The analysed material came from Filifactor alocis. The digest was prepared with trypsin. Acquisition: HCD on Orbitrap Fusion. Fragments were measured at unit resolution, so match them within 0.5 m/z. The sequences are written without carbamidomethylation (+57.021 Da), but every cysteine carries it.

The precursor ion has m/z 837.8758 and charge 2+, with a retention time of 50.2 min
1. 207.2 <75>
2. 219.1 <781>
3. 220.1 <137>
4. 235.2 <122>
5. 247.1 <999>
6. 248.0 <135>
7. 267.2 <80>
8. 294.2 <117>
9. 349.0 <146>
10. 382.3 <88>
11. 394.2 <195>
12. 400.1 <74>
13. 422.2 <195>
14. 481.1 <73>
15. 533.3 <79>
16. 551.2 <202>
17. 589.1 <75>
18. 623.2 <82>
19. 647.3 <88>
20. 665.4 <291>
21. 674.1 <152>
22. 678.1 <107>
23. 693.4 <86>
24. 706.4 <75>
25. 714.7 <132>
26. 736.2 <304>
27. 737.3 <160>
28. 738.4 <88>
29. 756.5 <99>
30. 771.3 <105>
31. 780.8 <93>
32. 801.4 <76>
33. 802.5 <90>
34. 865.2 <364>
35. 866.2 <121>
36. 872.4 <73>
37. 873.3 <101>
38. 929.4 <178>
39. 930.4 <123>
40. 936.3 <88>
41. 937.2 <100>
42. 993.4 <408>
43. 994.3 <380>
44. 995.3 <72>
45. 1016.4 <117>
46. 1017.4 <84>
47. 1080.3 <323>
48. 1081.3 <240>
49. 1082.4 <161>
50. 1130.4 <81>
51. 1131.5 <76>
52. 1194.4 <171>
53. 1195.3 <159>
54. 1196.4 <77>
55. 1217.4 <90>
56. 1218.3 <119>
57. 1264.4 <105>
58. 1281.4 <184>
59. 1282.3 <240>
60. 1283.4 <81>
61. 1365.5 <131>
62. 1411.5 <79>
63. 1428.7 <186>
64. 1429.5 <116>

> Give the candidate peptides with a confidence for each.
VFFSNSGAEANEGAM[Oxidation]K
Probability: 0.99
Alternatives: none close

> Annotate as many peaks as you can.
219.1 a(2), 247.1 b(2), 294.2 y(2), 394.2 b(3), 422.2 y(4), 481.1 b(4), 533.3 y(5)-H2O, 551.2 y(5), 647.3 y(6)-H2O, 665.4 y(6) or b(6)-NH3, 714.7 y(14)++, 736.2 y(7), 737.3 y(7) 13C, 865.2 y(8), 866.2 y(8) 13C, 936.3 y(9), 993.4 y(10), 1080.3 y(11), 1081.3 y(11) 13C, 1194.4 y(12), 1195.3 y(12) 13C, 1264.4 y(13)-NH3, 1281.4 y(13), 1411.5 y(14)-NH3, 1428.7 y(14), 1429.5 y(14) 13C

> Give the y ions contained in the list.
y2, y4, y5, y7, y8, y9, y10, y11, y12, y13 and y14.

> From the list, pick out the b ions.
b2, b3 and b4.

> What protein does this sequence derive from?
Acetylornithine aminotransferase (argD, D6GTY0), residues 104 to 119.

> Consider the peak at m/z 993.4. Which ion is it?
At m/z 993.4: y(10), corresponding to the last 10 residues (GAEANEGAMK), charge 1+.